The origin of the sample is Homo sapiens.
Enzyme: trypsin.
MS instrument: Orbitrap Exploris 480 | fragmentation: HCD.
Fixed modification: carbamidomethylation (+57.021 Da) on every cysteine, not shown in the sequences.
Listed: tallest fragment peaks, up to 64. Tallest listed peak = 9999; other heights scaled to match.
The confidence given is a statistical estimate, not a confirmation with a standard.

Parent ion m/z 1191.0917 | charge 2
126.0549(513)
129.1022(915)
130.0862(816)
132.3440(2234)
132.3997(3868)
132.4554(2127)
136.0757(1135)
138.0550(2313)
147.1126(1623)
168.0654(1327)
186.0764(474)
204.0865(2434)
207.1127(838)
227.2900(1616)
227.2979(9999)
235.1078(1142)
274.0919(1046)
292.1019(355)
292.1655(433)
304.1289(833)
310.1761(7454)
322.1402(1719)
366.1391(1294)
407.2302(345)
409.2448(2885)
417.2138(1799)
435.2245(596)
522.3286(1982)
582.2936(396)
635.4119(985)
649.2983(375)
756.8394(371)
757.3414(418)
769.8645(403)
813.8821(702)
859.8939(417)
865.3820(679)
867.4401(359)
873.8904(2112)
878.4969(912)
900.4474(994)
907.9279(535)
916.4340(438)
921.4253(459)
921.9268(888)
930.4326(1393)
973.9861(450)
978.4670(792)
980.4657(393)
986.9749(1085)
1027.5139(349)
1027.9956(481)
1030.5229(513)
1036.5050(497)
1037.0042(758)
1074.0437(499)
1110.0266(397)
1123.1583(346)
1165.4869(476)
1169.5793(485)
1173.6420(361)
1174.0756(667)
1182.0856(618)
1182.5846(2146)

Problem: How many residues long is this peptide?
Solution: It has 20 residues.

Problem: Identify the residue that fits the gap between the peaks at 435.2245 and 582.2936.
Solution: The gap is 147.0691, which matches phenylalanine (F), residue mass 147.0684.

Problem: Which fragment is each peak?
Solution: 147.1126 y1 +K | 310.1761 y2 +Y | 409.2448 y3 +V | 522.3286 y4 +L | 635.4119 y5 +L | 878.4969 y7 +NE | 900.4474 y15++ | 973.9861 y16++ +F | 1030.5229 y17++ +L | 1074.0437 y18++ +S | 235.1078 b2 +AY | 322.1402 b3 +S | 435.2245 b4 +L | 582.2936 b5 +F | 873.8904 b15++ | 930.4326 b16++ +L | 986.9749 b17++ +L | 1036.5050 b18++ +V | 129.1022 y1-H2O | 130.0862 y1-NH3 | 292.1655 y2-H2O | 304.1289 b3-H2O | 417.2138 b4-H2O | 865.3820 b15-NH3++ | 921.4253 b16-H2O++ | 921.9268 b16-NH3++ | 978.4670 b17-NH3++ | 1027.9956 b18-NH3++ | 207.1127 a2 | 407.2302 a4 | 1182.0856 prec-H2O++ | 1182.5846 prec-NH3++ | 136.0757 imm(Y) | 1037.0042 b18++ M+1

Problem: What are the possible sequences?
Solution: AYSLFSYNTQGRDNELLVYK
Estimated confidence: 0.99
Close rivals: n/a

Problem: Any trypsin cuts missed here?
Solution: 1 altogether: after R12.

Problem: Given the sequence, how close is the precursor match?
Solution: Error in ppm: -0.5 (calculated m/z 1191.0922).

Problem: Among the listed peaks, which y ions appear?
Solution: y1, y2, y3, y4, y5, y7, y15, y16, y17 and y18.

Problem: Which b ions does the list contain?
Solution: b2, b3, b4, b5, b15, b16, b17 and b18.